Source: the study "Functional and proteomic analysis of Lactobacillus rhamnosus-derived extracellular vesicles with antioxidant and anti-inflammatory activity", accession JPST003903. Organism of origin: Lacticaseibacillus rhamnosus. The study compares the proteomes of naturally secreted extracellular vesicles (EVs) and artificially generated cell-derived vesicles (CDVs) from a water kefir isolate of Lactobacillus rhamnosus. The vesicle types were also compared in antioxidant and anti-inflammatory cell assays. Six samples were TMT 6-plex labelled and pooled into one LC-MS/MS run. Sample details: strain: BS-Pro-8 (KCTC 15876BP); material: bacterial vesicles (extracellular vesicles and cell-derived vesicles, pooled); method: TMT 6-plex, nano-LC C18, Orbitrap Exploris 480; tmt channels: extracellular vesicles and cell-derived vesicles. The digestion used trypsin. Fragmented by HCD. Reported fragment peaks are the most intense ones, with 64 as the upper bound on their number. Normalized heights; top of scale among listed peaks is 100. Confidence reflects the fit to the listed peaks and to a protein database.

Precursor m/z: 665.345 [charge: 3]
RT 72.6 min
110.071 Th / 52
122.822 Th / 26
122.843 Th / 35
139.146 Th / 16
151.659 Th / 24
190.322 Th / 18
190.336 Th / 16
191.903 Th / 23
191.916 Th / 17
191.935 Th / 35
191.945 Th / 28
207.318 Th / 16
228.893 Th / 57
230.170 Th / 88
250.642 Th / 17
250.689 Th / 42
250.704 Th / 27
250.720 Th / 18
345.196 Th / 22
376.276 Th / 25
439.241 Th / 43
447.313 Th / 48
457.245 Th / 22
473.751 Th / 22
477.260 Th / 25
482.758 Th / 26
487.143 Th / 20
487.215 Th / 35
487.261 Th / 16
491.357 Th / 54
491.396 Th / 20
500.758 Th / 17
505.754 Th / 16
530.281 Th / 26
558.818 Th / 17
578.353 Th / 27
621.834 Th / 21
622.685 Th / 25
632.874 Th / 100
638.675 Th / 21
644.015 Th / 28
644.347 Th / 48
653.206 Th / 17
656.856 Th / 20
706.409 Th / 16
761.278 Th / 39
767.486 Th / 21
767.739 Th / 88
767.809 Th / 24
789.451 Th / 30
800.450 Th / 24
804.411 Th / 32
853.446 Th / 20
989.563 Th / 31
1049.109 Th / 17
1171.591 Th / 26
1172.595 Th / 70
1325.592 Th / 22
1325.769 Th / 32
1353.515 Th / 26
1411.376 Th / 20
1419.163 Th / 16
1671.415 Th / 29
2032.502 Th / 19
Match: [TMT6plex]-M[Oxidation]QEGIHSLM[Oxidation]QMAK[TMT6plex] - 0.98
Modifications: a TMT 6/10/11-plex tag on the N-terminus, oxidation on M1, oxidation on M9 and a TMT 6/10/11-plex tag on K13
Elemental formula: C78[13C]8H146N20[15N]2O25S3
Theoretical neutral mass: 1993.0201 Da
Explained intensity: 25%
Bond coverage: 6 of 12
Source protein: Acetyl-coenzyme A carboxylase carboxyl transferase subunit beta (accD, A0AAP8IZV6)
Protein's organism: Lacticaseibacillus rhamnosus
Order not fixed by the main ion series: M1-I5, H6-L8
Annotated peaks:
m/z 110.071: Imm-H
m/z 230.170: tag ion
m/z 345.196: y_4-17^2+
m/z 376.276: y_1
m/z 447.313: y_2
m/z 505.754: b_7-18^2+
m/z 578.353: y_3
m/z 644.015: precursor-64^3+
m/z 644.347: precursor-64^3+ isotope
m/z 706.409: y_4
m/z 789.451: y_5-64
m/z 804.411: b_5
m/z 853.446: y_5
m/z 989.563: y_7-64